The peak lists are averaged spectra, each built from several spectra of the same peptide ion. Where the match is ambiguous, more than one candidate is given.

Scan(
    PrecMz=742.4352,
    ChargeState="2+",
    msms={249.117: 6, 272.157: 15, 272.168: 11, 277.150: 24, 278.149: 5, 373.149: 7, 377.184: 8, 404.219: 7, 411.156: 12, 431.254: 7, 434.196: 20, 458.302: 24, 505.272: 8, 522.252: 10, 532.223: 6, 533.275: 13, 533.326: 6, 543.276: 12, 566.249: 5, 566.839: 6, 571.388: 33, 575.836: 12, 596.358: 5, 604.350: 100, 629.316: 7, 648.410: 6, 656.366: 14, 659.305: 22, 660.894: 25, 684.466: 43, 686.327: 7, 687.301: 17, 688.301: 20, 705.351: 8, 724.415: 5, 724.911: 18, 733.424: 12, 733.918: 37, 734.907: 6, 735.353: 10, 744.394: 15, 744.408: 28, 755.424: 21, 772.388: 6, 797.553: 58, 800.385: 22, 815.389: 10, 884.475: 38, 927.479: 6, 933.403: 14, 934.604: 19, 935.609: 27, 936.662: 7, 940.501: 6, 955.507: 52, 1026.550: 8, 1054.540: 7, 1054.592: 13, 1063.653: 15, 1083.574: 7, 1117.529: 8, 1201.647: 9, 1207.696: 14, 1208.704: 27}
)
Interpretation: YIGSEHLLLGLLR (99%)
Modifications: none
Molecular formula: C69H114N18O18
Calculated mass: 1482.8558 Da
Intensity explained: 51%
Order taken from the database: L11-R13
Interpreted peaks:
m/z 458.302: y4
m/z 571.388: y5
m/z 684.466: y6
m/z 797.553: y7
m/z 934.604: y8
m/z 1063.653: y9
m/z 575.836: y10^2
m/z 1207.696: y11
m/z 604.350: y11^2
m/z 660.894: y12^2
m/z 277.150: b2
m/z 687.301: b6
m/z 800.385: b7
m/z 1026.550: b9
m/z 1083.574: b10
m/z 566.839: y10-H2O^2
m/z 532.223: b5-H2O
m/z 533.275: b10-H2O^2
m/z 659.305: a6
m/z 772.388: a7
m/z 733.424: precursor-H2O^2
m/z 733.918: precursor-NH3^2
m/z 411.156: internal GSEH
m/z 278.149: b2 M+1

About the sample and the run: Sample species: Zea mays. Precursor fragmentation: CID.